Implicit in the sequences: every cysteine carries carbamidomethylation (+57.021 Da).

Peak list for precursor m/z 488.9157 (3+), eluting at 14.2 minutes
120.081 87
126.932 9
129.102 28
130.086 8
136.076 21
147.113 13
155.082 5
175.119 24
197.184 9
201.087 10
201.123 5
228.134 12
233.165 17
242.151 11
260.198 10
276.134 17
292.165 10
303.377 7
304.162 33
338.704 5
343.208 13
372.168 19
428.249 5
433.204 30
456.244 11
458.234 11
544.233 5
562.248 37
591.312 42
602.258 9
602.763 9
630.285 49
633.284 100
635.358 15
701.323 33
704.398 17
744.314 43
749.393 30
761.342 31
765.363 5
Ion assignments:
ion	m/z
y1	175.119
y2	304.162
y3	433.204
y4	562.248
y5	633.284
y6	761.342
b2	292.165
b5	591.312
b6	704.398
y4-H2O	544.233
y6-NH3	744.314
y6-H2O 2+	372.168
internal-EA	201.087
internal-LQ	242.151
internal-KEAV	428.249
imm. Y	136.076
Candidate: YKEAVLQAEEER, 99%
Calculated mass: 1463.7256 Da
Mass error: -0.2 ppm
Precursor neutral mass: 1463.725 Da

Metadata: The proteins were cleaved with trypsin. Fragmentation type: HCD.